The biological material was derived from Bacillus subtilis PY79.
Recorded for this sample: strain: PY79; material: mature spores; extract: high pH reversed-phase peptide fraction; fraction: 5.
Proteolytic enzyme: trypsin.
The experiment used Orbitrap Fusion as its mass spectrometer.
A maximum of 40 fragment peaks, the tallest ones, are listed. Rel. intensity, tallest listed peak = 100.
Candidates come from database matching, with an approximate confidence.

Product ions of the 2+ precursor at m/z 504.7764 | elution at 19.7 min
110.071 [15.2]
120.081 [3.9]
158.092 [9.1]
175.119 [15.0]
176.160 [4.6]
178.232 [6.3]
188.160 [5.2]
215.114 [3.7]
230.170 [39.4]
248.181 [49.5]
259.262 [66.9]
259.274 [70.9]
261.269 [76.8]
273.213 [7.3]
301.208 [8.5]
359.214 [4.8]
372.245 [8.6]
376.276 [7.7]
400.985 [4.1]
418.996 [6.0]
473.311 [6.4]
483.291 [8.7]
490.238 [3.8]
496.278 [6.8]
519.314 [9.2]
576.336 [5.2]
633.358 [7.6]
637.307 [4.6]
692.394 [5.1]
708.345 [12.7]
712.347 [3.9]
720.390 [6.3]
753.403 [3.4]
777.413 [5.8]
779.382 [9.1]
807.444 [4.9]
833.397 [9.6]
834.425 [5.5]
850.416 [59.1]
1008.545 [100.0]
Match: [+229.1629]-AAFGGSGGR
Probability: 99%
Alternative assignments: none found
Molecular formula: C40[13C]4H70N13[15N]O13
Calculated mass: 1007.5351 Da
Bond coverage: 8 of 8
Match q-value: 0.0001
Taxon: Homo sapiens
Neutral mass: 1007.538 Da
Order not shown by the fragments: none
Assigned peaks:
110.071 [15.2] none
120.081 [3.9] imm. F
158.092 [9.1] y1-NH3
175.119 [15.0] y1
176.160 [4.6] none
178.232 [6.3] none
188.160 [5.2] none
215.114 [3.7] y2-NH3
230.170 [39.4] whole tag
248.181 [49.5] none
259.262 [66.9] none
259.274 [70.9] none
261.269 [76.8] none
273.213 [7.3] a1
301.208 [8.5] b1
359.214 [4.8] none
372.245 [8.6] b2
376.276 [7.7] none
400.985 [4.1] none
418.996 [6.0] none
473.311 [6.4] none
483.291 [8.7] none
490.238 [3.8] y6
496.278 [6.8] none
519.314 [9.2] b3
576.336 [5.2] b4
633.358 [7.6] b5
637.307 [4.6] y7
692.394 [5.1] a6
708.345 [12.7] y8
712.347 [3.9] none
720.390 [6.3] b6
753.403 [3.4] none
777.413 [5.8] b7
779.382 [9.1] none
807.444 [4.9] none
833.397 [9.6] none
834.425 [5.5] b8
850.416 [59.1] none
1008.545 [100.0] precursor